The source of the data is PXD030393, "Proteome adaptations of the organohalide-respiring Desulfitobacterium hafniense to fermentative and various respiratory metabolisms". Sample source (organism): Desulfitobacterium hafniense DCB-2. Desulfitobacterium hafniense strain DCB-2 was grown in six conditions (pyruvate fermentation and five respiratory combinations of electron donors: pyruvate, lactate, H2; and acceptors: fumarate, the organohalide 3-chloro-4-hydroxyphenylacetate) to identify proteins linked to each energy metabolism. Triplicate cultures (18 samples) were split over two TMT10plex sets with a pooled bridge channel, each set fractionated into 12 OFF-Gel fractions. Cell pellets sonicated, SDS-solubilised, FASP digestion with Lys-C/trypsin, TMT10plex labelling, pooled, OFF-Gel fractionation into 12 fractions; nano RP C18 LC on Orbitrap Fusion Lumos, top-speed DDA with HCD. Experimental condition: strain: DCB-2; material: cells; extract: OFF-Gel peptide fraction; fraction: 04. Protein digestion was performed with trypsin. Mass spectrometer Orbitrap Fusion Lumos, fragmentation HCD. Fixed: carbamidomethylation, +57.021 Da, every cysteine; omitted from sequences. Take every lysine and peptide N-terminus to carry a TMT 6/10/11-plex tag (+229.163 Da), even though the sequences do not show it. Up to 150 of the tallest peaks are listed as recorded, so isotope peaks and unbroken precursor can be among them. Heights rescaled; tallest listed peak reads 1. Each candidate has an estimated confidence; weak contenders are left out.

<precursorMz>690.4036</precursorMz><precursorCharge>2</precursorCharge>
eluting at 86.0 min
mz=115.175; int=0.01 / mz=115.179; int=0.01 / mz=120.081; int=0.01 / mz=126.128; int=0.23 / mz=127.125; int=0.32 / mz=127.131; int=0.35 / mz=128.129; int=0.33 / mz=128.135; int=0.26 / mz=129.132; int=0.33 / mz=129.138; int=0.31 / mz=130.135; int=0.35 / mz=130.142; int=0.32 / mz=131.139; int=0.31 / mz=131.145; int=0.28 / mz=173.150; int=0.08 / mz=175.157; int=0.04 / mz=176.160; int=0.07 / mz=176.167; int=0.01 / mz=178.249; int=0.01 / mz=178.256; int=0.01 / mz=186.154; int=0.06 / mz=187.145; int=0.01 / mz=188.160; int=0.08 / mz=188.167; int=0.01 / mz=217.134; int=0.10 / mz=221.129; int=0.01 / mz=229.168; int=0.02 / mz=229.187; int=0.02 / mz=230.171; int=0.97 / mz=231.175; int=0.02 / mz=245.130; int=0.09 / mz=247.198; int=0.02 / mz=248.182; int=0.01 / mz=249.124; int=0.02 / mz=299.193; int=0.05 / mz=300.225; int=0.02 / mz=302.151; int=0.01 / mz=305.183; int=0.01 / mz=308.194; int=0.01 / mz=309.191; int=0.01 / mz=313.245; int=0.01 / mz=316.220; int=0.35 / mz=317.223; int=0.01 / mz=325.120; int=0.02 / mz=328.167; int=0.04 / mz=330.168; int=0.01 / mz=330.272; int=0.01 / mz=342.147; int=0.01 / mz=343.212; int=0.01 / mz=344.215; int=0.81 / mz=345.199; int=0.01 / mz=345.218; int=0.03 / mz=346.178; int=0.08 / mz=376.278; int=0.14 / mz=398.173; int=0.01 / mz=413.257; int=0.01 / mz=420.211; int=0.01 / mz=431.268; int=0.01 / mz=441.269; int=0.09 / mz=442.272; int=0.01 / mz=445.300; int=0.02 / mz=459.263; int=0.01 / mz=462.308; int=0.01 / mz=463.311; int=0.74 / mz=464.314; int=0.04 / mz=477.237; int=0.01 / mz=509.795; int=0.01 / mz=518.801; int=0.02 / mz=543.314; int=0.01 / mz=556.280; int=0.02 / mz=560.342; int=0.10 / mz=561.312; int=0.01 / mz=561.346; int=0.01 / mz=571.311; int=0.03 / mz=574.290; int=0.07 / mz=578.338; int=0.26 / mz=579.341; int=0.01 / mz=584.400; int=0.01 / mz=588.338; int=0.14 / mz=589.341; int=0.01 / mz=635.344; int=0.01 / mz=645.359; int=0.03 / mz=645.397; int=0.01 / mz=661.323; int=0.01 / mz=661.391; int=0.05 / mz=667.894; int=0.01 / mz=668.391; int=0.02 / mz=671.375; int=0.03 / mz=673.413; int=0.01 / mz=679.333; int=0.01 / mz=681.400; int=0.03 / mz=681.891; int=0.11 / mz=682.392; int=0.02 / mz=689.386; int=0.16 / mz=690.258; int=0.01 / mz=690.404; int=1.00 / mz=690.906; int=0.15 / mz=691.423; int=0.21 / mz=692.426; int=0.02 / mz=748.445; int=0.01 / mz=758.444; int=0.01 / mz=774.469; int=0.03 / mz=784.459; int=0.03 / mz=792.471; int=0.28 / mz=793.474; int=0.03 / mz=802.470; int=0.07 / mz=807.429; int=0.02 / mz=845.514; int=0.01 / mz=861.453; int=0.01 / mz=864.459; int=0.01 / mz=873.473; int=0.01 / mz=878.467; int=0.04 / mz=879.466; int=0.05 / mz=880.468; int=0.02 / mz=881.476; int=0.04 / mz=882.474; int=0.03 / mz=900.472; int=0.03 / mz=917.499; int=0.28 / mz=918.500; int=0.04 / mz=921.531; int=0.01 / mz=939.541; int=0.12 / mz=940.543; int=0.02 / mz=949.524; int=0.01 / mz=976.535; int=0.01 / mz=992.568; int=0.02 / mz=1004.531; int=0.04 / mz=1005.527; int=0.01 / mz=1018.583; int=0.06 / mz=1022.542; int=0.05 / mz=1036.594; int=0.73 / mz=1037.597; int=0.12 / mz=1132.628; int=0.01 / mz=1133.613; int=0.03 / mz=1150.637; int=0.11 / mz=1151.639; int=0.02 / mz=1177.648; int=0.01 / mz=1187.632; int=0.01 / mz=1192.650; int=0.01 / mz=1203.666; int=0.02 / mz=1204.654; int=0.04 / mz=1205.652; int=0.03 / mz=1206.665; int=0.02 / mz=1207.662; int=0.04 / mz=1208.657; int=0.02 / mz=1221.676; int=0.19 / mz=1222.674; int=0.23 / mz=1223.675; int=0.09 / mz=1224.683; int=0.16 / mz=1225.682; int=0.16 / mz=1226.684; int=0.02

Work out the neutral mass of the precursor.
1378.793 Da, the result of (m/z minus 1.00728) times 2.

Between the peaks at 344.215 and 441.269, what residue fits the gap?
The residue mass of proline (P) is 97.053, which matches the gap of 97.054.

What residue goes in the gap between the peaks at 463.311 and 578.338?
A difference of 115.027 is observed; it matches aspartate (D), residue mass 115.027.

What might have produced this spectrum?
1) NPFTLDSK (confidence 0.99)

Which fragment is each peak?
690.404 -> precursor++; 230.171 -> cleaved tag; 344.215 -> b1; 463.311 -> y2; 1036.594 -> y7; 130.135 -> tag reporter; 127.131 -> tag reporter; 316.220 -> a1; 128.129 -> tag reporter; 129.132 -> tag reporter; 127.125 -> tag reporter; 130.142 -> tag reporter; 129.138 -> tag reporter; 131.139 -> tag reporter; 131.145 -> tag reporter; 792.471 -> y5; 917.499 -> b6; 578.338 -> y3; 128.135 -> tag reporter; 126.128 -> tag reporter; 690.906 -> precursor++ M+1; 376.278 -> y1; 588.338 -> b3; 1037.597 -> y7 M+1; 939.541 -> y6; 681.891 -> precursor-NH3++; 217.134 -> internal PF-CO; 560.342 -> a3; 441.269 -> b2; 245.130 -> internal PF; 346.178 -> internal PFT; 802.470 -> b5; 574.290 -> internal PFTLD; 1018.583 -> y7-H2O; 328.167 -> internal PFT-H2O; 1004.531 -> b7; 464.314 -> y2 M+1; 918.500 -> b6 M+1; 345.218 -> b1 M+1; 671.375 -> b4-H2O; 681.400 -> precursor-H2O++; 793.474 -> y5 M+1; 784.459 -> b5-H2O; 900.472 -> b6-NH3; 571.311 -> b3-NH3; 231.175 -> cleaved tag M+1; 682.392 -> precursor-NH3++ M+1; 940.543 -> y6 M+1; 445.300 -> y2-H2O; 518.801 -> y7++; 249.124 -> internal FT; 120.081 -> F immonium; 589.341 -> b3 M+1; 459.263 -> internal PFTL; 317.223 -> a1 M+1; 579.341 -> y3 M+1; 921.531 -> y6-H2O; 330.168 -> internal TLD; 661.323 -> internal PFTLDS; 561.312 -> y3-NH3; 1005.527 -> b7 M+1; 509.795 -> y7-H2O++; 561.346 -> a3 M+1; 477.237 -> internal FTLD; 976.535 -> a7; 221.129 -> internal FT-CO; 673.413 -> y4-H2O; 442.272 -> b2 M+1

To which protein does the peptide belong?
Pyruvate:ferredoxin oxidoreductase (Dhaf_0054, B8FY18), residues 1115 to 1122.

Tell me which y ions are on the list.
y1, y2, y3, y5, y6 and y7.

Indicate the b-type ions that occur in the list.
b1, b2, b3, b5, b6 and b7.

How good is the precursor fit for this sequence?
The calculated value is m/z 690.4004, and the resulting error is +4.7 ppm.